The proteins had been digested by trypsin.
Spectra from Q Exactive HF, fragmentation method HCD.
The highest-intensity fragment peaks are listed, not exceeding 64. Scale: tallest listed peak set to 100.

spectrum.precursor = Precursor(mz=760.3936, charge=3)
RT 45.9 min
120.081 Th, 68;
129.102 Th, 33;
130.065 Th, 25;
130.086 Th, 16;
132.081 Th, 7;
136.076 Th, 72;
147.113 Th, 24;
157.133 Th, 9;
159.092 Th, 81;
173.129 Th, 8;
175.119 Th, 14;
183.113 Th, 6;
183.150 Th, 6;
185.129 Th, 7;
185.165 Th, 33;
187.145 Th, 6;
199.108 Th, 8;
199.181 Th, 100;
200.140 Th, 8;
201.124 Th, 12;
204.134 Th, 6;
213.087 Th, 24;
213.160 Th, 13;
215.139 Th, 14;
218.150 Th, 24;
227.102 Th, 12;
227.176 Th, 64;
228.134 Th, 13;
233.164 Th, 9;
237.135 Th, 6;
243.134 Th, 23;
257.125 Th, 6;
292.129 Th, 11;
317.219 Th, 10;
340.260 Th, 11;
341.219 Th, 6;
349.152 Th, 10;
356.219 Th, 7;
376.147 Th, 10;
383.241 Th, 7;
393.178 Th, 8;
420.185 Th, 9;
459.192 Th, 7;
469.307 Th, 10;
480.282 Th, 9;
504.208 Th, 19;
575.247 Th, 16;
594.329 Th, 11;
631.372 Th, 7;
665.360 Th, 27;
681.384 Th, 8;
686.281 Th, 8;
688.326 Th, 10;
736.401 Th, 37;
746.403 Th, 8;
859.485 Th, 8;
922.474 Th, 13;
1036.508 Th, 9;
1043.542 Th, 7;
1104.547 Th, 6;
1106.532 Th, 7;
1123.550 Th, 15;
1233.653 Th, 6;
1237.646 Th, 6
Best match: LIIEPDYQALSNWAANYVAK (0.99)
Modifications: none
Formula: C106H159N25O31
Mass error: -1.9 ppm
Intensity explained: 71%
Bonds covered: 14 of 19
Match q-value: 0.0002
Stretches of unproven order: P5-D6, Y7-A9, S11-N12
Explained peaks: 129.102 [y1-H2O], 130.086 [y1-NH3], 136.076 [immonium Y], 147.113 [y1], 157.133 [int(AL-CO)], 159.092 [immonium W], 185.129 [int(AL)], 199.108 [int(EP-CO)], 199.181 [a2], 200.140 [y2-H2O], 201.124 [y2-NH3], 213.087 [int(PD)], 215.139 [int(IE-CO)], 218.150 [y2], 227.102 [int(EP)], 227.176 [b2], 243.134 [int(IE)], 257.125 [int(AAN)], 292.129 [int(YQ)], 317.219 [y3], 340.260 [b3], 349.152 [int(ANY)], 356.219 [int(IIE)], 420.185 [int(AANY)], 469.307 [b4], 480.282 [y4], 504.208 [int(PDYQ)], 575.247 [int(PDYQA)], 594.329 [y5], 665.360 [y6], 681.384 [b6], 688.326 [int(PDYQAL)], 736.401 [y7], 922.474 [y8], 1043.542 [b9], 1106.532 [y10-NH3], 1123.550 [y10]